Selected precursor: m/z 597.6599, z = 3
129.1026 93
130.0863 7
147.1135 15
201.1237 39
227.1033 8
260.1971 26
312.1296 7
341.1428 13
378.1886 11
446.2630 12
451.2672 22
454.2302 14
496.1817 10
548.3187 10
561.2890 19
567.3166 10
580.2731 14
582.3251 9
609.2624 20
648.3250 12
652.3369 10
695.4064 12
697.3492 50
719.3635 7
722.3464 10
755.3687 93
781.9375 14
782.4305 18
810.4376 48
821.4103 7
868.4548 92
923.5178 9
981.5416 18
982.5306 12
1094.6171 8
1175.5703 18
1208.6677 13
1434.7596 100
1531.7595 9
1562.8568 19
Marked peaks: 147.1135: y1 | 260.1971: y2 | 446.2630: y4 | 561.2890: y5 | 755.3687: y7 | 378.1886: y7 2+ | 868.4548: y8 | 981.5416: y9 | 1094.6171: y10 | 1208.6677: y11 | 1434.7596: y13 | 1562.8568: y14 | 781.9375: y14 2+ | 697.3492: b6 | 810.4376: b7 | 923.5178: b8 | 129.1026: y1-H2O | 130.0863: y1-NH3 | 201.1237: a2 | 227.1033: int PE | 454.2302: int PENL | 567.3166: int PENLL
Call: DIKPENLLIGHN[Deamidated]GELK (0.99)
Modified residues: deamidation on N12
Calculated monoisotopic mass: 1789.9574 Da
Explained intensity: 77%
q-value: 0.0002
Source protein: Aurora kinase (LOC113508823, A0A7E5X4Y6)
Taxon: Trichoplusia ni
Measured neutral mass: 1789.958 Da
Order not fixed by the main ion series: D1-I2, P4-E5, G10-H11, G13-E14

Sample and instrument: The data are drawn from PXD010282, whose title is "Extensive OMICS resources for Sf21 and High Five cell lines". Species listed for the study: Spodoptera frugiperda and Trichoplusia ni. The sample: strain: High Five; material: cells; extract: tryptic peptides, high pH reversed-phase prefractionated; method: MaxQuant Andromeda peak list, HCD FTMS. Proteolysis was carried out with trypsin. Note that fragments of known charge are reported as if singly charged.